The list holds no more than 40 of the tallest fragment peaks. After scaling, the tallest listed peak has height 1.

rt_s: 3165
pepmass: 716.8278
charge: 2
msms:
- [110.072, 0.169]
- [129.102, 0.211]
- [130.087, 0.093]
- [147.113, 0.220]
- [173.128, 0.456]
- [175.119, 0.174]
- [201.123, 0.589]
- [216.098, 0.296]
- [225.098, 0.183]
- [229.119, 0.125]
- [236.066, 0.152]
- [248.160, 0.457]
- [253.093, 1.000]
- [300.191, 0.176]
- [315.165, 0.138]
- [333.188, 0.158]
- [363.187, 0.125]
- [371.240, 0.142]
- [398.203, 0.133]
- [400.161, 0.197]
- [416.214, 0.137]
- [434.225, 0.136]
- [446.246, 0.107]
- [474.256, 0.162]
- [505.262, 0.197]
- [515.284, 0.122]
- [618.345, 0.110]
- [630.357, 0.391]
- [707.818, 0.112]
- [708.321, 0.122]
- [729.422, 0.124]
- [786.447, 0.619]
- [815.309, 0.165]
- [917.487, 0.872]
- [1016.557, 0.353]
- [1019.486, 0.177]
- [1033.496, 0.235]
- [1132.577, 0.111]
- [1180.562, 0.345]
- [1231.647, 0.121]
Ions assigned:
y1 +K: 147.113
y2 +T: 248.160
y3 +D: 363.187
y4 +A: 434.225
y5 +A: 505.262
y6 +L: 618.345
y9 +DNW: 1033.496
y10 +F: 1180.562
b2 +DH: 253.093
b3 +F: 400.161
b6 +DNW: 815.309
y1-H2O: 129.102
y1-NH3: 130.087
y4-H2O: 416.214
a2: 225.098
parent-H2O(2+): 707.818
parent-NH3(2+): 708.321
Imm-H: 110.072
Call: DHFDNWLAADTK
Confidence: near certain
Mods: none | Explained intensity: 43% | Protein's organism: Paracoccus denitrificans | Residues whose order the peaks leave open: D1-H2, D4-W6
Probably mixed in: SLSQVMGVSATPVR (2+), giving y1 175.119, b2 201.123, y3 371.240, b5 515.284, y6 630.357, y7 729.422, y8 786.447, y9 917.487, y10 1016.557, y12 1231.647

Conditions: Sample origin: Paracoccus denitrificans SD1. The sample: material: cells. The protease here was trypsin. Which instrument and fragmentation? Orbitrap Exploris 480 and HCD.